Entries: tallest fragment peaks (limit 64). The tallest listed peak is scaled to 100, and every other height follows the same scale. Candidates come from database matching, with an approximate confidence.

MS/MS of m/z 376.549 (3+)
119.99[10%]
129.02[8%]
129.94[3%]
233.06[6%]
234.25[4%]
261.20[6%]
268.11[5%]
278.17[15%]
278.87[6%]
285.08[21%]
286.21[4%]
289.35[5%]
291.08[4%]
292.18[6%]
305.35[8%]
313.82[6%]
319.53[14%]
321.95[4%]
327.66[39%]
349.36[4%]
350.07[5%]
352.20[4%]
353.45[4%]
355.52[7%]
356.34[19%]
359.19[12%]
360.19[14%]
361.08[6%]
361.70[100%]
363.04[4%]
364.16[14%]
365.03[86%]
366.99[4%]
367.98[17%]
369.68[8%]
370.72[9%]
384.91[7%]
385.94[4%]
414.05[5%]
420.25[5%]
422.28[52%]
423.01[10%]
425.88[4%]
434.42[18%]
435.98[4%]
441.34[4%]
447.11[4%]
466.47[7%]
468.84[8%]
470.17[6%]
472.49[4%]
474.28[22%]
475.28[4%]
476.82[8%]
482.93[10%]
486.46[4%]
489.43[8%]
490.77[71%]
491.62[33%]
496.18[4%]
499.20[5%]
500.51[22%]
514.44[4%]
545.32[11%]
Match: FHK[+57.0215]IANVNK
Estimated confidence: 90%
Backbone bonds with an ion: 7 of 8 | Measured neutral mass: 1126.625 Da | Residues the ladder does not order: N8-K9
Explained peaks: 261.20 (y(2)) | 360.19 (y(3)) | 474.28 (y(4)) | 545.32 (y(5)) | 422.28 (y(7)^2) | 490.77 (y(8)^2) | 285.08 (b(2)) | 470.17 (b(3)) | 434.42 (b(7)^2) | 129.02 (y(1)-H2O) | 327.66 (b(5)^2 or y(8)^3) | 370.72 (parent-H2O^3) | 119.99 (immonium F) | 475.28 (y(4) iso1)

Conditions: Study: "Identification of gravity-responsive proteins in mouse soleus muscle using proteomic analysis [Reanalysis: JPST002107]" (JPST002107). The sample comes from Mus musculus. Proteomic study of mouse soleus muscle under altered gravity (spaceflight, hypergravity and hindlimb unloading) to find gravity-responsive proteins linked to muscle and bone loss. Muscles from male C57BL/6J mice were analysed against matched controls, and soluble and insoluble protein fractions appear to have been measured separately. The protease used was trypsin. The peptides were measured on LTQ Orbitrap Elite. MS2 resolution: low (0.5 m/z tolerance).